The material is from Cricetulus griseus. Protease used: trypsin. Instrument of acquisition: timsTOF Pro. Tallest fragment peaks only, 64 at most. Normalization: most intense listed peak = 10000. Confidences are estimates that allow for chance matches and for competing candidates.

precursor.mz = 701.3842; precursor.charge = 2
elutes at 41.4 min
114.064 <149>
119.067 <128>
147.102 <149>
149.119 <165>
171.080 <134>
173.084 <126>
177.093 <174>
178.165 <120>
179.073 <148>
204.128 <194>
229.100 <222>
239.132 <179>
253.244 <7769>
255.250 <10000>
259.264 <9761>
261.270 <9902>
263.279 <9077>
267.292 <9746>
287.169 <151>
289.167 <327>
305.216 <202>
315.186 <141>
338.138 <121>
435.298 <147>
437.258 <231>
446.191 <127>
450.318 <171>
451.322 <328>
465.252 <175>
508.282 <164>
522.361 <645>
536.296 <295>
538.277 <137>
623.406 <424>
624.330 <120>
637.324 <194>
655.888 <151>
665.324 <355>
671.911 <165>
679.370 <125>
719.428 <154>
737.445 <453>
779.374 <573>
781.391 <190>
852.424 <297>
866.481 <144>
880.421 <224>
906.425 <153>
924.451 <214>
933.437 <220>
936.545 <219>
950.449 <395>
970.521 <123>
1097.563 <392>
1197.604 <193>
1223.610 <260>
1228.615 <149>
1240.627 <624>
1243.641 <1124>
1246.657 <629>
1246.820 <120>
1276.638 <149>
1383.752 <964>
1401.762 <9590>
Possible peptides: {"[+304.2071]-C[+57.0215]AENTAK[+304.2071]": "85%"}
Modifications: a TMTpro tag on the N-terminus, carbamidomethylation on C1 and a TMTpro tag on K7
Calculated monoisotopic mass: 1400.7579 Da
Precursor error: -2.9 ppm
Explained intensity: 6%
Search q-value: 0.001
From protein: Acetyl-CoA acetyltransferase, mitochondrial (Acat1, G3I0C8)
Protein positions: 193-199
Protein's organism: Cricetulus griseus
Ions assigned:
| m/z | ion |
|---|---|
| 305.216 | cleaved tag |
| 437.258 | a1 |
| 451.322 | y1 |
| 465.252 | b1 |
| 508.282 | a2 |
| 522.361 | y2 |
| 623.406 | y3 |
| 637.324 | a3 |
| 665.324 | b3 |
| 719.428 | y4-18 |
| 737.445 | y4 |
| 779.374 | b4 |
| 852.424 | a5 |
| 866.481 | y5 |
| 880.421 | b5 |
| 933.437 | b6-18 |